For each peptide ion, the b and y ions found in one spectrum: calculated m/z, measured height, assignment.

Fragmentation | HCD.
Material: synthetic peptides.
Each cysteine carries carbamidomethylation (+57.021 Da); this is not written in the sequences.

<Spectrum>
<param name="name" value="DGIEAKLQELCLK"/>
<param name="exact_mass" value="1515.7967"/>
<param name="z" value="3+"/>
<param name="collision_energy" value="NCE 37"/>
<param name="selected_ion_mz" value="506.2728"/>
<mz_values>147.113 173.056 260.197 286.140 420.228 516.299 533.312 551.818 616.339 662.354 790.413 903.497 1031.592 1102.629</mz_values>
<intensity_values>480 250 380 110 679 330 460 200 190 450 689 999 130 40</intensity_values>
<label>"y1" "b2" "y2" "b3" "y3" "y8^2+" "y4" "y9^2+" "y10^2+" "y5" "y6" "y7" "y8" "y9"</label>
</Spectrum>

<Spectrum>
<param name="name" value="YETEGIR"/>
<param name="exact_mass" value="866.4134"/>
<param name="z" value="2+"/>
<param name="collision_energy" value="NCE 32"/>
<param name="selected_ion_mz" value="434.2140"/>
<mz_values>175.119 288.203 293.113 345.224 474.267 575.315 704.357</mz_values>
<intensity_values>140 20 160 280 140 999 420</intensity_values>
<label>"y1" "y2" "b2" "y3" "y4" "y5" "y6"</label>
</Spectrum>

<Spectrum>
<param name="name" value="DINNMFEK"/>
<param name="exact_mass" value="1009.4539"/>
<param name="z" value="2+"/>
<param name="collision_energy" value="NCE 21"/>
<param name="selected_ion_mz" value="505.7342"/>
<mz_values>147.113 229.118 276.155 343.161 391.679 423.224 448.221 457.204 554.264 588.245 668.307 735.313 782.350 864.356</mz_values>
<intensity_values>80 320 50 40 40 70 40 20 50 30 120 10 999 20</intensity_values>
<label>"y1" "b2" "y2" "b3" "y6^2+" "y3" "y7^2+" "b4" "y4" "b5" "y5" "b6" "y6" "b7"</label>
</Spectrum>